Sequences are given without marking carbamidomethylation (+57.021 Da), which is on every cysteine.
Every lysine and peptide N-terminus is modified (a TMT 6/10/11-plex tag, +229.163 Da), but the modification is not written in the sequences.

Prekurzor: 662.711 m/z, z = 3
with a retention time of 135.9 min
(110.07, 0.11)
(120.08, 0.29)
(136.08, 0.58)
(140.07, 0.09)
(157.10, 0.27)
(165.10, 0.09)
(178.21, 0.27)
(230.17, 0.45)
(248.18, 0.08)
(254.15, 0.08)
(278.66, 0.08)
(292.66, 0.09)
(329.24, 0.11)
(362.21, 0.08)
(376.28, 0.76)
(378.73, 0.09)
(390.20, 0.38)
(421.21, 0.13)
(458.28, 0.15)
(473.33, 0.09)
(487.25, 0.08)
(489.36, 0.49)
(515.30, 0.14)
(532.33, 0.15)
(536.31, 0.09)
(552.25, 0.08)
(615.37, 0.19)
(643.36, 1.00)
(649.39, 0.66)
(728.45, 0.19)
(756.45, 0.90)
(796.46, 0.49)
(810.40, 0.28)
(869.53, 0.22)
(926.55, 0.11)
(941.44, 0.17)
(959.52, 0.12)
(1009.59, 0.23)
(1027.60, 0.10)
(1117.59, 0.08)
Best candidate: VEGQILGTYFCIK
Probability: 99%
Explained intensity: 72% | Measured neutral mass: 1985.111 Da
Assignments: y1 at 376.28, y2 at 489.36, y3 at 649.39, y4 at 796.46, y5 at 959.52, y7 at 1117.59, b1 at 329.24, b2 at 458.28, b3 at 515.30, b4 at 643.36, b5 at 756.45, b6 at 869.53, b7 at 926.55, b8 at 1027.60, b8-H2O at 1009.59, a4 at 615.37, a5 at 728.45, Imm-F at 120.08, Imm-Y at 136.08, cleaved tag at 230.17

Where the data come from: The sample material stems from Felis catus. Digestion was done with trypsin. The data come from Orbitrap Fusion Lumos.